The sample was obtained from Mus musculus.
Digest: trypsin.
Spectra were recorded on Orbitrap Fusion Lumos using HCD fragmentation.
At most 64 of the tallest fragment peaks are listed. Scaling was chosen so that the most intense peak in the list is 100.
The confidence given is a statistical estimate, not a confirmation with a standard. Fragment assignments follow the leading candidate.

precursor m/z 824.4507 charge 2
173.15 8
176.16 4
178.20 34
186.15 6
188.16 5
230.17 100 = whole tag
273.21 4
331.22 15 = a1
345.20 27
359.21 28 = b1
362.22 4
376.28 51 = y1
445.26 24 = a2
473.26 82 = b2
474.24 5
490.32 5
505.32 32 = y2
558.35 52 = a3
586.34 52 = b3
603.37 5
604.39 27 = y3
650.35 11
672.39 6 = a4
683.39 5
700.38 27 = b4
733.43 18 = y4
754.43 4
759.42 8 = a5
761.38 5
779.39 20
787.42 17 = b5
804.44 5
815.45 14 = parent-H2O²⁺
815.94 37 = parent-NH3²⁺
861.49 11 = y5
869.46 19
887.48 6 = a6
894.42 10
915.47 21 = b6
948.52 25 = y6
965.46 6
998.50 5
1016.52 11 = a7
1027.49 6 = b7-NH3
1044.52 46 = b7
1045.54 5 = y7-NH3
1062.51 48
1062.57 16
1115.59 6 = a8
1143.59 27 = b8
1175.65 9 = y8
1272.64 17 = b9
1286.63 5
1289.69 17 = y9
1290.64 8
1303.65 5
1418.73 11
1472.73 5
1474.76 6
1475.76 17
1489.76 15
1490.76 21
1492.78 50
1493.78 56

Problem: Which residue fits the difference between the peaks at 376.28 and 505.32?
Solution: Difference 129.04, in line with glutamate (E) (residue mass 129.04).

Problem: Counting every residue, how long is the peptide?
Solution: 10 residues long.

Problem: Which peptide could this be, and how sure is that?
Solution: (tmt)-ENINSQEVEK(tmt), probability 0.99
Probable second peptide in the scan: (tmt)-DQLPADEC(cam)NK(tmt) (2+, m/z 824.42): y2 490.32, y3 650.35, b4 683.39, b5 754.43, y4 779.39, b6 869.46, y5 894.42, y6 965.46, b7 998.50, y7 1062.51, y9 1303.65